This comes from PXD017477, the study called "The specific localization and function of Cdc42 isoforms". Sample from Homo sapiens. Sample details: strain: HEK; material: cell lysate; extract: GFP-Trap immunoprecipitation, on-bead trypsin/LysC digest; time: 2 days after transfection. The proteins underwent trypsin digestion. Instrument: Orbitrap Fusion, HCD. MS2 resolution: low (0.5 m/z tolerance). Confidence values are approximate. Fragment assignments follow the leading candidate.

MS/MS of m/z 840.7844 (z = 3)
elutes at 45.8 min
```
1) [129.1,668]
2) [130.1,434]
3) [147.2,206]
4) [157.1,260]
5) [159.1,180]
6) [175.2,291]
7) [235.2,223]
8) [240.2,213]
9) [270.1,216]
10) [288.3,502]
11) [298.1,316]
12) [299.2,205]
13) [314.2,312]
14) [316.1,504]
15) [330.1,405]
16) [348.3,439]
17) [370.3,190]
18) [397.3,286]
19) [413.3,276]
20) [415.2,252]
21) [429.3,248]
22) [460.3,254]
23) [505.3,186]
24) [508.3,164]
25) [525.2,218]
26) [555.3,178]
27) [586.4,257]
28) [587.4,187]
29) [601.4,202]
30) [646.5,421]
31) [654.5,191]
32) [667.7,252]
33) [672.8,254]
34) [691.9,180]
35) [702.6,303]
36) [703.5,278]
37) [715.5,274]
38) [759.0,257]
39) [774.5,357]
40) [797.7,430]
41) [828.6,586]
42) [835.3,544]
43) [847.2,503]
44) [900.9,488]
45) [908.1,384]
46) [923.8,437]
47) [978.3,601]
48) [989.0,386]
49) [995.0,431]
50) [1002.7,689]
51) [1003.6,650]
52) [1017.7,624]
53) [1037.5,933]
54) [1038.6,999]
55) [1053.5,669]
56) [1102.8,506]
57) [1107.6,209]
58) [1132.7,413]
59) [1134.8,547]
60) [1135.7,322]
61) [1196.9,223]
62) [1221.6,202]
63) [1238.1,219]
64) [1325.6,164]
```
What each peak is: 175.2 is y1 +R | 288.3 is y2 +L | 601.4 is y5 +IEA | 715.5 is y6 +N | 828.6 is y7 +L | 1132.7 is y19(2+) | 1196.9 is y20(2+) +Q | 129.1 is b2(2+) +KQ | 370.3 is b3 +L | 429.3 is b7(2+) | 413.3 is b10(3+) +HDK | 797.7 is b13(2+) +DQL | 847.2 is b14(2+) +V | 157.1 is y1-H2O | 270.1 is y2-H2O | 240.2 is b2-NH3 | 555.3 is b9(2+) or y14(3+)
Assignment: KQLEETQHDKDQLVLNIEALR - 99%
PTMs: none; Organism: Homo sapiens; Order not shown by the fragments: E4-Q7, H8-K10, D11-L13, I17-A19